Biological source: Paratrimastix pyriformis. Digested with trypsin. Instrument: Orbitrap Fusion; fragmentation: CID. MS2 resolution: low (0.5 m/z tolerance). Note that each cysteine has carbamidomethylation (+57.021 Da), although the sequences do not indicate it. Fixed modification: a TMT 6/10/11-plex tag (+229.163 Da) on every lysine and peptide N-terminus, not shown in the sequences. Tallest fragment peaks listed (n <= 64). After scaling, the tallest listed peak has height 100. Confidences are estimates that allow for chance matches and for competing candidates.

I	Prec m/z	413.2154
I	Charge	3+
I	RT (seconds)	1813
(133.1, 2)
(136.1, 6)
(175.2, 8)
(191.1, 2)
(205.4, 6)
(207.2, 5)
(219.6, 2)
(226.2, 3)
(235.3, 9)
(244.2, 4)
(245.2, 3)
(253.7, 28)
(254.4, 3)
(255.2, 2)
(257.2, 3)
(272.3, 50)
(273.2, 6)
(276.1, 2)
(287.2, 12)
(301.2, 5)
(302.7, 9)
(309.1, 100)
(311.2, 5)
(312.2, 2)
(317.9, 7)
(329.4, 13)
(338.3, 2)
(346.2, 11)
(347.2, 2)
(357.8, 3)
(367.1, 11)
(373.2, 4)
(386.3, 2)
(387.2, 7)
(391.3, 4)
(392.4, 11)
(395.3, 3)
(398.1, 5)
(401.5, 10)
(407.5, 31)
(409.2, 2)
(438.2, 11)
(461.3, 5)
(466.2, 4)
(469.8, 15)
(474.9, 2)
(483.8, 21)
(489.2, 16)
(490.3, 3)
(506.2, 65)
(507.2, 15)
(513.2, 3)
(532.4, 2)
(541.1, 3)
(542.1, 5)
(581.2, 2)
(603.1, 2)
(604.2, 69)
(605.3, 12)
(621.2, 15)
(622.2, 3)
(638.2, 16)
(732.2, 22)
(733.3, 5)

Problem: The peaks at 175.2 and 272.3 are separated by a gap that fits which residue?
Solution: The spacing comes out at 97.1. That corresponds to proline (P), residue mass 97.1.

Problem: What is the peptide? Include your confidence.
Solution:
1. VCDQPHPR 0.99

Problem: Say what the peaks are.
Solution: y1 +R (175.2), y2 +P (272.3), y4 +PH (506.2), y4 2+ (253.7), y5 2+ +Q (317.9), b1 +V (329.4), b2 +C (489.2), b3 +D (604.2), b3 2+ (302.7), b4 +Q (732.2), b6 2+ +PH (483.8), b7 2+ +P (532.4), a1 (301.2), p-H2O 3+ (407.5), b2 isotope (490.3), y4 isotope (507.2), b3 isotope (605.3), b4 isotope (733.3)

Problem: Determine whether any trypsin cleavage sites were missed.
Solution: None.

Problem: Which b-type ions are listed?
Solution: b1, b2, b3, b4, b6 and b7.

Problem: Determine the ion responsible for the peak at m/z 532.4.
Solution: m/z 532.4 is identified as b7 2+, representing the first 7 residues (VCDQPHP), charge 2+.